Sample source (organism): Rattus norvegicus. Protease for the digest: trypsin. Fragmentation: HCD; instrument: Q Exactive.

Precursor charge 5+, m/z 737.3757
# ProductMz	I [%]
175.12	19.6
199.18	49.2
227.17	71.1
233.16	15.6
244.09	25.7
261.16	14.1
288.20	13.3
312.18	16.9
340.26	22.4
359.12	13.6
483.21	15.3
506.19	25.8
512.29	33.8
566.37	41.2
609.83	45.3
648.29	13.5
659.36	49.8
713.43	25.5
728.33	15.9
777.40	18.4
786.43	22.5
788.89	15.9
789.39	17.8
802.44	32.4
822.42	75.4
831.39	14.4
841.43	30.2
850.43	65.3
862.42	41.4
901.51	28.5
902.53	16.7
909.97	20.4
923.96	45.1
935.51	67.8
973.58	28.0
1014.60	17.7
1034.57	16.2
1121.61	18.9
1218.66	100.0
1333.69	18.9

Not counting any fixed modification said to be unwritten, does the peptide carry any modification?
Nope.

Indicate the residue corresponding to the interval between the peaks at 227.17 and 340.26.
The spacing comes out at 113.09. That corresponds to leucine or isoleucine (L/I), residue mass 113.08.

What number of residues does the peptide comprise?
The peptide has 31 residues.

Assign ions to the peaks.
175.12,y1+ +R
312.18,y2+ +H
512.29,y4+ +SI
659.36,y5+ +F
822.42,y6+ +Y
935.51,y7+ +L
1034.57,y8+ +V
1121.61,y9+ +S
1218.66,y10+ +P
609.83,y10++
1333.69,y11+ +D
788.89,y13++ +DQ
862.42,y14++ +F
227.17,b2+ +IL
340.26,b3+ +I
850.43,b15++
923.96,b16++ +F
909.97,y15-H2O++
777.40,b14-H2O++
841.43,b15-H2O++
199.18,a2+
233.16,internal FI-CO
244.09,internal DQ
261.16,internal FI
359.12,internal DQD
506.19,internal FDQD
789.39,y13++ 13C

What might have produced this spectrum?
ILIVDWDVHHGQGTQFIFDQDPSVLYFSIHR (99%)

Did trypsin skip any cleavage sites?
No, none.

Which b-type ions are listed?
b2, b3, b15 and b16.

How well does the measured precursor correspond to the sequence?
The theoretical value, m/z 737.3746, yields a relative error of +1.4 ppm.

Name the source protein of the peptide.
Protein deacetylase HDAC6 (Hdac6, A0A8I6GM68), residues 246 to 276.